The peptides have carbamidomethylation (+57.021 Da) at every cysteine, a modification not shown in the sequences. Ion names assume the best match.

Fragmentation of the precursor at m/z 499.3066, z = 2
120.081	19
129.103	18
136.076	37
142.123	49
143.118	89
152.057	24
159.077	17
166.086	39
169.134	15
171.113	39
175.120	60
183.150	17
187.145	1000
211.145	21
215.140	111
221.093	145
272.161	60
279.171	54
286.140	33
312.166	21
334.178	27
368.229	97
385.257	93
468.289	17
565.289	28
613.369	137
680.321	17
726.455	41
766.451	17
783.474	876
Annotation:
  175.120 y1
  385.257 y3
  613.369 y5
  726.455 y6
  783.474 y7
  215.140 b2
  272.161 b3
  368.229 y3-NH3
  766.451 y7-NH3
  187.145 a2
  143.118 internal IG-CO
  171.113 internal IG
  183.150 internal LP-CO
  211.145 internal LP
  286.140 internal GLD
Candidate peptides:
1. TIGLDLPIR, confident
PTMs: none; Mass error: +1.9 ppm; Matched intensity: 84%; Cleavages seen: 5 of 8; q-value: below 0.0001; Organism: Brucella abortus; Measured neutral mass: 996.599 Da

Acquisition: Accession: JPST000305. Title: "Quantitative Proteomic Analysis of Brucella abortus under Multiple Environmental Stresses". The analysed material came from Brucella abortus. The sample: strain: 104-M; material: cells. Protease: trypsin. Measurements were performed with Q Exactive as the instrument.